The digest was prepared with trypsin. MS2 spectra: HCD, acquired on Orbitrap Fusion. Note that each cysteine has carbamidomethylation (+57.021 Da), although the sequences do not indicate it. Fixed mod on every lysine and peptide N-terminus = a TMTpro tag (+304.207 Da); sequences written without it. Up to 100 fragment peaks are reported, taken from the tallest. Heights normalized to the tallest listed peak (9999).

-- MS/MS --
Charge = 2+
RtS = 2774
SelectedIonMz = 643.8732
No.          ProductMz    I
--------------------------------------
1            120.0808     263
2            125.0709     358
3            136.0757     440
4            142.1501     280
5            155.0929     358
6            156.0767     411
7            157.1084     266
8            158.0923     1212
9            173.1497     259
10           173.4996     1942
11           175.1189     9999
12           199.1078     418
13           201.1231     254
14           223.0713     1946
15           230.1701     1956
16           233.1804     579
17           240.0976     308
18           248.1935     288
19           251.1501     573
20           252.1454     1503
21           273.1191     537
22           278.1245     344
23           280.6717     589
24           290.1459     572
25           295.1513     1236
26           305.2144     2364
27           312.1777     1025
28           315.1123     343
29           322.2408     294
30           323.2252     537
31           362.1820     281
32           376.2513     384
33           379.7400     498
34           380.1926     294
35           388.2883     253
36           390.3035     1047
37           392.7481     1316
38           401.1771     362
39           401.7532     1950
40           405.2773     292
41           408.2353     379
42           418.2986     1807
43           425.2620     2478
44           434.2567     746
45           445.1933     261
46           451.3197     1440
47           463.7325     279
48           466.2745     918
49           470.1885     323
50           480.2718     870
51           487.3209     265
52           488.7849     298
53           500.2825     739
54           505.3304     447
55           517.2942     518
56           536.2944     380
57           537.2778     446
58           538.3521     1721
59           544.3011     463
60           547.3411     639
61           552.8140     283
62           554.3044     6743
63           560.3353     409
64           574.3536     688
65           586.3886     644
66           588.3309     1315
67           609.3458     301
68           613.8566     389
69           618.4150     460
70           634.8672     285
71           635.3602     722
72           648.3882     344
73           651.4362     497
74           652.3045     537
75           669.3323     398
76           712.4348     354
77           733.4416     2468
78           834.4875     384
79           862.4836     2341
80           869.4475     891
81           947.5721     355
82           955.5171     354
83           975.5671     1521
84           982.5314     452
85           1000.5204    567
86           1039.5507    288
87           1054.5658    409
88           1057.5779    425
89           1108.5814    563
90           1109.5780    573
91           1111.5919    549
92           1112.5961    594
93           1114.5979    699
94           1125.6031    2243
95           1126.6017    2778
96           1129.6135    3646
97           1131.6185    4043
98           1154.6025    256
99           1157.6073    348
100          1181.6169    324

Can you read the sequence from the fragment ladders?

For the precursor at m/z 643.8732 in charge state 2+, the neutral mass is 1285.732 Da.

With water plus a proton (19.018) as the starting point, the y ladder from the C-terminus reads:
y1 175.1189: +156.1011 = R
y2 312.1777: +137.0588 = H
y3 425.2620: +113.0843 = L/I
y4 554.3044: +129.0424 = E
y5 669.3323: +115.0279 = D
y7 869.4475: +200.1152 = a mass that would fit L/I + S, or T + V
Last y ion to whole peptide (MH+): 417.29 = L/I with the terminal +304.21

Reading the b ions from the N-terminus, with a proton (1.007) as the start:
b1 418.2986: +417.2913 = L/I with the terminal +304.21
b2 505.3304: +87.0318 = S
b3 618.4150: +113.0846 = L/I
b4 733.4416: +115.0266 = D
b5 862.4836: +129.0420 = E
b6 975.5671: +113.0835 = L/I
Step from the final b ion to the whole peptide (MH+ - H2O): 293.16 = a mass that would fit H + R

With a calculated mass of 1285.731 Da, LSLDELHR is the matched peptide. Caveat: nothing in these steps tells L from I.

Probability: 99%
Explained peaks: y1-H2O (157.1084); y1-NH3 (158.0923); y1 (175.1189); y2-NH3 (295.1513); whole tag (305.2144); y2 (312.1777); internal-ELH-H2O (362.1820); internal-ELH (380.1926); a1 (390.3035); y3-NH3 (408.2353); b1 (418.2986); y3 (425.2620); internal-SLDE (445.1933); b2-H2O (487.3209); b2 (505.3304); y4-H2O (536.2944); y4-NH3 (537.2778); y4 (554.3044); b3 (618.4150); precursor-H2O^2 (634.8672); precursor-NH3^2 (635.3602); y5-NH3 (652.3045); y5 (669.3323); b4 (733.4416); a5 (834.4875); b5 (862.4836); y7 (869.4475); a6 (947.5721); b6 (975.5671)